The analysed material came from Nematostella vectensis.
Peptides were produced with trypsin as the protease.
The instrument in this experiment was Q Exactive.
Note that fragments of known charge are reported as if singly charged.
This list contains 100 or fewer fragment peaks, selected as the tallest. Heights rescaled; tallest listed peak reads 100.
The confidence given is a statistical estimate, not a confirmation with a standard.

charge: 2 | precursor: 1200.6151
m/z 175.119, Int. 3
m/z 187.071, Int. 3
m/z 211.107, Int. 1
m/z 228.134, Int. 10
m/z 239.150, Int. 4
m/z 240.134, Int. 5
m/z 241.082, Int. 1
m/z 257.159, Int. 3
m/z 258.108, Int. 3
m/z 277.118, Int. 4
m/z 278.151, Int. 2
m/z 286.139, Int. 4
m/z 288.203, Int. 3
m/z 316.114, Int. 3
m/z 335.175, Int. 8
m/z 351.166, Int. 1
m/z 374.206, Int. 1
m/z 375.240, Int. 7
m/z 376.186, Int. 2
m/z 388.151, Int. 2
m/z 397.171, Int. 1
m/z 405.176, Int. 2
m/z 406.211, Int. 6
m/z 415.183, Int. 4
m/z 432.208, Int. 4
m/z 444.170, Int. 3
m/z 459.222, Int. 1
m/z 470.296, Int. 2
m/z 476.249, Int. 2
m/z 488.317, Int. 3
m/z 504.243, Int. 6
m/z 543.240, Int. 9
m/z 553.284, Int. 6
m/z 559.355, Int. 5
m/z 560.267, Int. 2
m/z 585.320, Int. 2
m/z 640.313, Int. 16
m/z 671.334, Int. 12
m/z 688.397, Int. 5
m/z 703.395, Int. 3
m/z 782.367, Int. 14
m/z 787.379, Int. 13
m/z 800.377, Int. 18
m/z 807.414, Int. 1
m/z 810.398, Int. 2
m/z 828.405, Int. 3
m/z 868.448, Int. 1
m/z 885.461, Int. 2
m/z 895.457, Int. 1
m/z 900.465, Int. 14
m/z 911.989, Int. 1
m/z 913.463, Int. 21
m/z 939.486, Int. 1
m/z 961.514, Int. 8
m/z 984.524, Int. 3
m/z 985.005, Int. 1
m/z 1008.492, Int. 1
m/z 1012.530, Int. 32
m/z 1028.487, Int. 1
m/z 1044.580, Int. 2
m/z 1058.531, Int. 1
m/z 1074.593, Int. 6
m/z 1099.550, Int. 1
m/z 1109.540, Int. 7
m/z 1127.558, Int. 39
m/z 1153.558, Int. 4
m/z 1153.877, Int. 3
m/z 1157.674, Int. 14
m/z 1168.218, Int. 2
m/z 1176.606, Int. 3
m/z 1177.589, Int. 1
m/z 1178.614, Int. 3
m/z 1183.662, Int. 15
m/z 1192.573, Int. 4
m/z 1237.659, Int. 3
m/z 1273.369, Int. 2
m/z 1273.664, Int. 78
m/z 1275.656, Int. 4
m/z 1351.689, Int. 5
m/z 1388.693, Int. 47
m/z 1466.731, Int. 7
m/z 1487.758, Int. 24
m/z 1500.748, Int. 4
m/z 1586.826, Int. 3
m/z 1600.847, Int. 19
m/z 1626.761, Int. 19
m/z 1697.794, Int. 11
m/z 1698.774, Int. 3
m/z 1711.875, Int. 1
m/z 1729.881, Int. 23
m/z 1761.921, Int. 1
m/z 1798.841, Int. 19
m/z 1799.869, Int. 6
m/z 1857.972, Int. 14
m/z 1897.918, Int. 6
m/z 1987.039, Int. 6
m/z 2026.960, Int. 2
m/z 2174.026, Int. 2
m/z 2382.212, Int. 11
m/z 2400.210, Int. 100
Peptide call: VGEEQKELVDPYLLFSFAGMK
Match confidence: high, 99%
Other contenders: none
Modifications: none | Mass error: +3.1 ppm | Share of listed intensity explained: 68% | Bond coverage: 16 of 20 | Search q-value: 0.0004 | From protein: C2 domain-containing protein (NEMVEDRAFT_v1g50268, A7SHC0) | Residues: 204-224 | Protein's organism: Nematostella vectensis
Labelled peaks: 187.071 (int GE) | 257.159 (int QK) | 258.108 (int EQ) | 278.151 (y2) | 286.139 (b3) | 316.114 (int GEE) | 335.175 (y3) | 374.206 (int PYL) | 397.171 (b4-H2O) | 406.211 (y4) | 415.183 (b4) | 444.170 (int GEEQ) | 470.296 (int KELV) | 543.240 (b5) | 553.284 (y5) | 640.313 (y6) | 671.334 (b6) | 782.367 (b7-H2O) | 787.379 (y7) | 800.377 (b7) | 807.414 (b14^2+) | 885.461 (a8) | 895.457 (b8-H2O) | 900.465 (y8) | 913.463 (b8) | 984.524 (y17-H2O^2+) | 985.005 (y17-NH3^2+) | 1012.530 (b9) | 1109.540 (b10-H2O) | 1127.558 (b10) | 1176.606 (y10) | 1273.664 (y11) | 1388.693 (y12) | 1487.758 (y13) | 1500.748 (b13) | 1600.847 (y14) | 1711.875 (y15-H2O) | 1729.881 (y15) | 1857.972 (y16) | 2400.210 (p)